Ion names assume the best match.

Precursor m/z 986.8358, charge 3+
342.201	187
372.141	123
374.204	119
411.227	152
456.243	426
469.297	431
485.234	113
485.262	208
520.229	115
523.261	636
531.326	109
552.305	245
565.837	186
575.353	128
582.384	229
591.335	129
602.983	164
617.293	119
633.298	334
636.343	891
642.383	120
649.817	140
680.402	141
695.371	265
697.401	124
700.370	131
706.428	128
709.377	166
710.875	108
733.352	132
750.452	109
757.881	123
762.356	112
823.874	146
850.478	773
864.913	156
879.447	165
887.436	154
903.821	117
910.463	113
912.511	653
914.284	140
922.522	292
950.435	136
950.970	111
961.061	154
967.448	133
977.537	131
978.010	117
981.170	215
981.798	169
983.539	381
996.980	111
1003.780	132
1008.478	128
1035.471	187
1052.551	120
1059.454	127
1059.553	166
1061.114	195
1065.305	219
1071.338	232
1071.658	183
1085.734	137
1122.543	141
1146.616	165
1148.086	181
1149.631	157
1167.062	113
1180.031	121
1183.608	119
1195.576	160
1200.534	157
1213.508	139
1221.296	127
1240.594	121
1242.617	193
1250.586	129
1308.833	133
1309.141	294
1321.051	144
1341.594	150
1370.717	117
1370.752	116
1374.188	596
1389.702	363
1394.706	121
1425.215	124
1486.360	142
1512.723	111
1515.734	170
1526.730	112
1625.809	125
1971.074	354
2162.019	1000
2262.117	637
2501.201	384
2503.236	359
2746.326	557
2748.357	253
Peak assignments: 342.201 -> b3 | 456.243 -> b4 | 485.234 -> int(ENIQ) | 523.261 -> y4 | 552.305 -> b5-NH3 | 636.343 -> y5 | 850.478 -> y7 | 950.970 -> y16²⁺ | 981.170 -> p-NH3³⁺ | 1008.478 -> y17²⁺ | 1052.551 -> y9 | 1122.543 -> y19-H2O²⁺ | 1195.576 -> y20²⁺ | 1309.141 -> y22²⁺ | 1512.723 -> y13 | 1625.809 -> y14 | 2262.117 -> y19 | 2503.236 -> y21 | 2746.326 -> y23
Possible peptides:
1. IVENIQVFDFKLSDEEMATILSFNR - 99%
Mods: none | Molecular formula: C133H208N32O42S | Calculated monoisotopic mass: 2957.4845 Da | Matched intensity: 29% | Backbone bonds with an ion: 13 of 24 | Neutral mass: 2957.486 Da | Order not fixed by the main ion series: I1-V2, V7-F8, F10-K11, S13-E16, M17-A18, T19-I20, S22-R25

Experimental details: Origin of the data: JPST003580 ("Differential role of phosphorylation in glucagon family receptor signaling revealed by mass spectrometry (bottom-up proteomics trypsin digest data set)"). The material is from Homo sapiens. Experimental condition: strain: FreeStyle 293-F; material: cells; treatment: vehicle (DMSO); time: 10 min. Digestion of the proteins employed trypsin.